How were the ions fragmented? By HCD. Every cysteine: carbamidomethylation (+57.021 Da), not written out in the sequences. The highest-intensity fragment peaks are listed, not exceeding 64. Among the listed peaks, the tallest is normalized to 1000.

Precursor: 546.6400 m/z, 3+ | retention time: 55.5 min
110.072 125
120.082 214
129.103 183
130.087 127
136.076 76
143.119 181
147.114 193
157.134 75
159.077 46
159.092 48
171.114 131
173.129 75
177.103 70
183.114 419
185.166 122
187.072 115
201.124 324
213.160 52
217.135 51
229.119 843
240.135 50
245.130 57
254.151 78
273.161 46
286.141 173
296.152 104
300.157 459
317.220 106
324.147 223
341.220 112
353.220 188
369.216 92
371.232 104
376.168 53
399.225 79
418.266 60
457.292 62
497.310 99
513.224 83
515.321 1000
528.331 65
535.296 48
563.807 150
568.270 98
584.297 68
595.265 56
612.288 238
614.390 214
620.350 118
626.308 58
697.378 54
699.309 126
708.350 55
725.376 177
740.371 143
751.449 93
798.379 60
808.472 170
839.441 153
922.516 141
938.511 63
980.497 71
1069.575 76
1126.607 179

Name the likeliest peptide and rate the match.
LDAVIGFNGHVPTGLK, near certain

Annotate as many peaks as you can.
H immonium: 110.072
F immonium: 120.082
y1-H2O: 129.103
y1-NH3: 130.087
int. AV-CO: 143.119
y1: 147.114
int. TG: 159.077
int. AV: 171.114
int. VI-CO: 185.166
int. DA: 187.072
a2: 201.124
int. VI: 213.160
b2: 229.119
int. DAV: 286.141
b3: 300.157
y3: 317.220
int. AVIG: 341.220
int. PTGL: 369.216
a4: 371.232
b4: 399.225
y4: 418.266
y5-H2O: 497.310
y5: 515.321
y10++: 535.296
y11++: 563.807
y6: 614.390
y12++: 620.350
y7: 751.449
y8: 808.472
y9: 922.516
y10: 1069.575
y11: 1126.607

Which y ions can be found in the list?
y1, y3, y4, y5, y6, y7, y8, y9, y10, y11 and y12.

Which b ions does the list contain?
b2, b3 and b4.